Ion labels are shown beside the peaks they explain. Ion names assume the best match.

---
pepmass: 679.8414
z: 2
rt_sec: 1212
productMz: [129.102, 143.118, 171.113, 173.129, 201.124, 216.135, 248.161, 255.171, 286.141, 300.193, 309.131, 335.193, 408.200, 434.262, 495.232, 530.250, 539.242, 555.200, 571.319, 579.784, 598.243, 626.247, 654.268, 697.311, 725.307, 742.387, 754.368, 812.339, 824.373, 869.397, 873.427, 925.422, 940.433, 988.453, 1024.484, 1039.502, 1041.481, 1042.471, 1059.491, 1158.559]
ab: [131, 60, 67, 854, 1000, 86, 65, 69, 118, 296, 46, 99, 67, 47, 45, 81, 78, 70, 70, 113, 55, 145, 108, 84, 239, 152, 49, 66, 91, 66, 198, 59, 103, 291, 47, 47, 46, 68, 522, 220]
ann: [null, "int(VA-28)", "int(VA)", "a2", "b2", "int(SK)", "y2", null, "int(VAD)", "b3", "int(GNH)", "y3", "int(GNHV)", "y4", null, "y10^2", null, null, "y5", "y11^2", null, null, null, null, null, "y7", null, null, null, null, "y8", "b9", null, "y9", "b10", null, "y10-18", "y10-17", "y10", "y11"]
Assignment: SLVADMGNHVSKT
Est. probability: 99%
PTMs: none
Molecular formula: C56H95N17O20S
Calculated monoisotopic mass: 1357.6660 Da
Intensity explained: 76%
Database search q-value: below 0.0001
Precursor neutral mass: 1357.668 Da
Stretches of unproven order: S1-L2, G7-N8, K12-T13

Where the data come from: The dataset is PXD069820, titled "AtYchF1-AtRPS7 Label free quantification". Sample organism: Arabidopsis thaliana. The sample: material: whole seedlings; time: 11 days old. The protein sample was treated with trypsin for digestion. Fragmentation by HCD; spectra measured on Orbitrap Fusion Lumos.